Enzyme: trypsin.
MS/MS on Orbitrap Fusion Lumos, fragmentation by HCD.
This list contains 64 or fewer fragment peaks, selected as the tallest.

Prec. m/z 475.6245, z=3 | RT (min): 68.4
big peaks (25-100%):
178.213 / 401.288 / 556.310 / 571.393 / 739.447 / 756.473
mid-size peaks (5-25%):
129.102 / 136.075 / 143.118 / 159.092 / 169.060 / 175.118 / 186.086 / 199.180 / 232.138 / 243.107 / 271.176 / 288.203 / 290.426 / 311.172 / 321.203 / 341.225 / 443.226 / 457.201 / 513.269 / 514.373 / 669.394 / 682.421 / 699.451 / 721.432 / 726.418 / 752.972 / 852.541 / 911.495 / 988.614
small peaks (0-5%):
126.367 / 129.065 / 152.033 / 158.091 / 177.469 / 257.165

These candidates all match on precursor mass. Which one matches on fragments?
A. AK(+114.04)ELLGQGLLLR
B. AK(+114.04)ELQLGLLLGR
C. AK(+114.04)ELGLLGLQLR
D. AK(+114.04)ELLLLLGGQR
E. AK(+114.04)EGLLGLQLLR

Answer: A (AK(+114.04)ELLGQGLLLR). b and y ions matched in the spectrum: 12 for A, 5 for B, 6 for C, 5 for D and 6 for E.

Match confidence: very strong, 99%
Assignments: {"158.091": "y(1)-17", "175.118": "y(1)", "186.086": "int GQ", "243.107": "int GQG", "271.176": "y(2)-17", "288.203": "y(2)", "401.288": "y(3)", "443.226": "b(3)", "514.373": "y(4)", "556.310": "b(4)", "571.393": "y(5)", "669.394": "b(5)", "682.421": "y(6)-17", "699.451": "y(6)", "726.418": "b(6)", "739.447": "y(7)-17", "756.473": "y(7)", "911.495": "b(8)"}